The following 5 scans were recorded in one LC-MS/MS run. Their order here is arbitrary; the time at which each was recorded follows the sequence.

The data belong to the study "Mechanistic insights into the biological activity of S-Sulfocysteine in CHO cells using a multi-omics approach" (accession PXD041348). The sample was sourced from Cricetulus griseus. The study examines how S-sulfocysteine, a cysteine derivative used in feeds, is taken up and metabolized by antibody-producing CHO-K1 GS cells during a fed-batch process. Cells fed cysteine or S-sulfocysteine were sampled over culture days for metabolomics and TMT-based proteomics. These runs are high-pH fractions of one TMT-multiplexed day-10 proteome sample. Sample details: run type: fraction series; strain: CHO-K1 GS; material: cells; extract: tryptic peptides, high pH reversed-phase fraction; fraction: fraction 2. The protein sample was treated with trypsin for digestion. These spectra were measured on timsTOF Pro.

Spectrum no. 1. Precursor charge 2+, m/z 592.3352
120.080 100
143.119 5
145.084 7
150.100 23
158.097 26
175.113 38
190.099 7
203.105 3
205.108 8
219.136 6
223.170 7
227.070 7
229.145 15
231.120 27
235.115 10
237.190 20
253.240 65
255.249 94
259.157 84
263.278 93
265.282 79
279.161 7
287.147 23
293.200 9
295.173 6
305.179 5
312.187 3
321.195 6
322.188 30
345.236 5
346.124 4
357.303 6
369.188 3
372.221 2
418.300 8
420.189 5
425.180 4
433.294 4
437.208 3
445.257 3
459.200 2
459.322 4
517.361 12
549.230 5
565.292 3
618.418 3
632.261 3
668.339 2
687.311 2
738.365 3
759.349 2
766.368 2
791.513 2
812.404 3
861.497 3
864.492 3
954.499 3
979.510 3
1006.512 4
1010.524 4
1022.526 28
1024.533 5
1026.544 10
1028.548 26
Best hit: [+304.2071]-IVTEDFR
Posterior probability: 0.95
Peaks accounted for:
120.080 100 F immonium
143.119 5 none
145.084 7 none
150.100 23 none
158.097 26 none
175.113 38 none
190.099 7 none
203.105 3 none
205.108 8 none
219.136 6 none
223.170 7 none
227.070 7 none
229.145 15 none
231.120 27 none
235.115 10 none
237.190 20 none
253.240 65 none
255.249 94 none
259.157 84 none
263.278 93 none
265.282 79 none
279.161 7 none
287.147 23 none
293.200 9 none
295.173 6 none
305.179 5 none
312.187 3 none
321.195 6 none
322.188 30 y2
345.236 5 none
346.124 4 none
357.303 6 none
369.188 3 none
372.221 2 none
418.300 8 b1
420.189 5 y3-NH3
425.180 4 none
433.294 4 none
437.208 3 y3
445.257 3 none
459.200 2 none
459.322 4 none
517.361 12 b2
549.230 5 y4-NH3
565.292 3 none
618.418 3 b3
632.261 3 none
668.339 2 none
687.311 2 none
738.365 3 none
759.349 2 none
766.368 2 y6
791.513 2 none
812.404 3 none
861.497 3 none
864.492 3 none
954.499 3 none
979.510 3 none
1006.512 4 none
1010.524 4 none
1022.526 28 none
1024.533 5 none
1026.544 10 none
1028.548 26 none
tR = 88.2 min

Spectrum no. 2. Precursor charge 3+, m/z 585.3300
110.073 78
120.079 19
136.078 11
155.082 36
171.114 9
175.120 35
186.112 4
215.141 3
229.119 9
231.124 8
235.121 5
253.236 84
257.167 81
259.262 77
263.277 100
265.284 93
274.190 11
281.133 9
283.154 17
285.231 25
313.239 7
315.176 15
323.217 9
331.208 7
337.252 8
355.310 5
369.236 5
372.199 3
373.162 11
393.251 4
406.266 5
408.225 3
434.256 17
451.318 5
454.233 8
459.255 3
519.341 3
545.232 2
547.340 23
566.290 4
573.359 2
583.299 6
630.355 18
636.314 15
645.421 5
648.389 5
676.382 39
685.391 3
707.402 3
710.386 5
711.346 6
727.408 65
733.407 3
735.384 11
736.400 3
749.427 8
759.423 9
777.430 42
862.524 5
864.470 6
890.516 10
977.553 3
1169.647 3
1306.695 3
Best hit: [+304.2071]-ELETLHPGLADVR
Posterior probability: 0.99
Peaks accounted for:
110.073 78 H immonium
120.079 19 none
136.078 11 none
155.082 36 none
171.114 9 none
175.120 35 y1
186.112 4 none
215.141 3 none
229.119 9 none
231.124 8 none
235.121 5 none
253.236 84 none
257.167 81 none
259.262 77 none
263.277 100 none
265.284 93 none
274.190 11 y2
281.133 9 none
283.154 17 none
285.231 25 none
313.239 7 none
315.176 15 none
323.217 9 none
331.208 7 none
337.252 8 none
355.310 5 none
369.236 5 none
372.199 3 none
373.162 11 none
393.251 4 none
406.266 5 a1
408.225 3 none
434.256 17 b1
451.318 5 none
454.233 8 none
459.255 3 none
519.341 3 a2
545.232 2 none
547.340 23 b2
566.290 4 none
573.359 2 none
583.299 6 none
630.355 18 y6
636.314 15 none
645.421 5 none
648.389 5 a3
676.382 39 b3
685.391 3 none
707.402 3 none
710.386 5 y7-NH3
711.346 6 none
727.408 65 y7
733.407 3 none
735.384 11 none
736.400 3 none
749.427 8 none
759.423 9 b4-H2O
777.430 42 b4
862.524 5 a5
864.470 6 y8
890.516 10 b5
977.553 3 y9
1169.647 3 none
1306.695 3 none
tR = 95.3 min

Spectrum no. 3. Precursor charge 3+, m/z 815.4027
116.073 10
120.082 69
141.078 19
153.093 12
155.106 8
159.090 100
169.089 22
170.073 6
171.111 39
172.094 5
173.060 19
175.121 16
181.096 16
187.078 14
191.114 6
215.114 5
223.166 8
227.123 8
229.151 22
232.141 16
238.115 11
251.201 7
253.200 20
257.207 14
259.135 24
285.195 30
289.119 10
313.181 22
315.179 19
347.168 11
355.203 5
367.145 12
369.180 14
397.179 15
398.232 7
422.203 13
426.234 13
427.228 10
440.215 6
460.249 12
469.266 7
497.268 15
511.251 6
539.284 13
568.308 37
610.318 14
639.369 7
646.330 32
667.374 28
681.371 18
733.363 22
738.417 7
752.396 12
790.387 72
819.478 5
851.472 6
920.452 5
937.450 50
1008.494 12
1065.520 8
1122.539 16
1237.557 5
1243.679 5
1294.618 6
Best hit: [+42.0106]-AAPTGVAAAVLGEGDGGAFGSWLDGR
Posterior probability: 0.99
Peaks accounted for:
116.073 10 none
120.082 69 F immonium
141.078 19 none
153.093 12 none
155.106 8 none
159.090 100 W immonium
169.089 22 none
170.073 6 none
171.111 39 none
172.094 5 none
173.060 19 none
175.121 16 y1
181.096 16 none
187.078 14 none
191.114 6 none
215.114 5 y2-NH3
223.166 8 none
227.123 8 none
229.151 22 none
232.141 16 y2
238.115 11 none
251.201 7 none
253.200 20 none
257.207 14 none
259.135 24 none
285.195 30 none
289.119 10 none
313.181 22 none
315.179 19 none
347.168 11 y3
355.203 5 none
367.145 12 none
369.180 14 none
397.179 15 none
398.232 7 none
422.203 13 b5-H2O
426.234 13 int. PTGVA
427.228 10 none
440.215 6 b5
460.249 12 y4
469.266 7 none
497.268 15 none
511.251 6 none
539.284 13 b6
568.308 37 none
610.318 14 b7
639.369 7 none
646.330 32 y5
667.374 28 none
681.371 18 none
733.363 22 y6
738.417 7 none
752.396 12 b9
790.387 72 y7
819.478 5 none
851.472 6 b10
920.452 5 none
937.450 50 y8
1008.494 12 y9
1065.520 8 y10
1122.539 16 y11
1237.557 5 y12
1243.679 5 none
1294.618 6 none
tR = 172.0 min

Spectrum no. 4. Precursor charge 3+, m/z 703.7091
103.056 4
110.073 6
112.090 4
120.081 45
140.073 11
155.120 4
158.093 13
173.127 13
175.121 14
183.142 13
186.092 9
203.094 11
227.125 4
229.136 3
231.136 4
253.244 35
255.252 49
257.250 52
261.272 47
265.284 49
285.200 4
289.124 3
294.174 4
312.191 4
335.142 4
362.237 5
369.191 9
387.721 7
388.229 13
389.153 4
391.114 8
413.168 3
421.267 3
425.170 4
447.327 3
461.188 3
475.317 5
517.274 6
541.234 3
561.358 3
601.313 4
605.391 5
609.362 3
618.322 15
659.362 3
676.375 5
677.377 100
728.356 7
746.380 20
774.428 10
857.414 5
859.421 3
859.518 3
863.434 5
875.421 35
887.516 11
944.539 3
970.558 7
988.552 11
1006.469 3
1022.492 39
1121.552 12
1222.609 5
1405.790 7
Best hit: [+304.2071]-GISDPLTVFEQTEAAAR
Posterior probability: 0.99
Peaks accounted for:
103.056 4 none
110.073 6 none
112.090 4 none
120.081 45 F immonium
140.073 11 none
155.120 4 none
158.093 13 y1-NH3
173.127 13 none
175.121 14 y1
183.142 13 none
186.092 9 none
203.094 11 none
227.125 4 none
229.136 3 none
231.136 4 none
253.244 35 none
255.252 49 none
257.250 52 none
261.272 47 none
265.284 49 none
285.200 4 none
289.124 3 none
294.174 4 none
312.191 4 int. PLT
335.142 4 none
362.237 5 b1
369.191 9 none
387.721 7 none
388.229 13 y4
389.153 4 none
391.114 8 none
413.168 3 none
421.267 3 none
425.170 4 none
447.327 3 a2
461.188 3 none
475.317 5 b2
517.274 6 y5
541.234 3 none
561.358 3 none
601.313 4 none
605.391 5 none
609.362 3 none
618.322 15 y6
659.362 3 b4-H2O
676.375 5 none
677.377 100 b4
728.356 7 y7-H2O
746.380 20 y7
774.428 10 b5
857.414 5 y8-H2O
859.421 3 none
859.518 3 a6
863.434 5 none
875.421 35 y8
887.516 11 b6
944.539 3 none
970.558 7 b7-H2O
988.552 11 b7
1006.469 3 none
1022.492 39 y9
1121.552 12 y10
1222.609 5 y11
1405.790 7 none
tR = 148.7 min

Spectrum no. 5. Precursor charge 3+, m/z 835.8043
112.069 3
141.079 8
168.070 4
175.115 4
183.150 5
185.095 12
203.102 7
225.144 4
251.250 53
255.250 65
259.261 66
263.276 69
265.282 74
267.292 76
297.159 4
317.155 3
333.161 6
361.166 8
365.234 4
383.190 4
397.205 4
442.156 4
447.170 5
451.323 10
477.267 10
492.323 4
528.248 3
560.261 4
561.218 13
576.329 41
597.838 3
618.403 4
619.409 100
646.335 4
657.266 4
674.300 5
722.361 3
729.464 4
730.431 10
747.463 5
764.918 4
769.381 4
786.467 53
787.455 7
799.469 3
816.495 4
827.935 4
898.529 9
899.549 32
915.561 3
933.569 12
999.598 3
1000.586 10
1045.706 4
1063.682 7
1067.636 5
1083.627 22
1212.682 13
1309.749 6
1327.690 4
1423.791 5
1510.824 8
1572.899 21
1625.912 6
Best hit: [+304.2071]-GDVPILTTEDNIVSQPAK[+304.2071]
Posterior probability: 0.99
Peaks accounted for:
112.069 3 none
141.079 8 none
168.070 4 none
175.115 4 none
183.150 5 none
185.095 12 none
203.102 7 none
225.144 4 none
251.250 53 none
255.250 65 none
259.261 66 none
263.276 69 none
265.282 74 none
267.292 76 none
297.159 4 none
317.155 3 none
333.161 6 none
361.166 8 none
365.234 4 none
383.190 4 none
397.205 4 none
442.156 4 none
447.170 5 int. TTED
451.323 10 y1
477.267 10 b2
492.323 4 none
528.248 3 none
560.261 4 none
561.218 13 none
576.329 41 b3
597.838 3 none
618.403 4 none
619.409 100 y3
646.335 4 none
657.266 4 none
674.300 5 none
722.361 3 none
729.464 4 none
730.431 10 y4-NH3
747.463 5 y4
764.918 4 none
769.381 4 none
786.467 53 b5
787.455 7 none
799.469 3 none
816.495 4 y5-H2O
827.935 4 none
898.529 9 none
899.549 32 b6
915.561 3 y6-H2O
933.569 12 y6
999.598 3 none
1000.586 10 b7
1045.706 4 none
1063.682 7 none
1067.636 5 none
1083.627 22 b8-H2O
1212.682 13 b9-H2O
1309.749 6 none
1327.690 4 b10-H2O
1423.791 5 none
1510.824 8 none
1572.899 21 none
1625.912 6 none
tR = 126.9 min